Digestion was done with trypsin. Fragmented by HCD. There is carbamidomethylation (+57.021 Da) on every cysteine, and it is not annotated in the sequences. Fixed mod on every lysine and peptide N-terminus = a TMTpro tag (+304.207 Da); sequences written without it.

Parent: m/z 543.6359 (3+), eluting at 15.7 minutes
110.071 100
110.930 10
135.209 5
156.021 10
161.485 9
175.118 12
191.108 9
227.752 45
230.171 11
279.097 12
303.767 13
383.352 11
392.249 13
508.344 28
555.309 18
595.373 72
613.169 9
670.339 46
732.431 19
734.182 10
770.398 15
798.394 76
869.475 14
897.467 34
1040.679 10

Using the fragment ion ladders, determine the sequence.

The 3+ precursor ion, m/z 543.6359, has neutral mass 1627.886 Da.

The y series goes from the C-terminus, and its starting value is water plus a proton (19.018):
y2 508.344: +489.326 = a gap consistent with G + K(+304.21)
y3 595.373: +87.029 = S
y4 732.431: +137.058 = H
Spacing between the final y ion and MH+: 896.46 = a gap, not read here

b fragments, read from the N-terminus, starting with one proton (1.007):
b1 392.249: +391.242 = S with the terminal +304.21
b2 555.309: +163.060 = Y
b3 670.339: +115.030 = D
b4 798.394: +128.055 = Q
b5 897.467: +99.073 = V

Partial sequence: SYDQVHS[gap 489.326].

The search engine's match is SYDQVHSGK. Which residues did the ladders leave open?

GK(+304.21) accounts for the 489.326 gap (calc. 489.324).
Total: 1627.882 Da calculated, 1627.886 Da from the precursor.

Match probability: 99%
Fragment assignments: 110.07 H immonium, 279.10 int. YD, 392.25 b1, 508.34 y2, 555.31 b2, 595.37 y3, 670.34 b3, 732.43 y4, 770.40 a4, 798.39 b4, 869.48 a5, 897.47 b5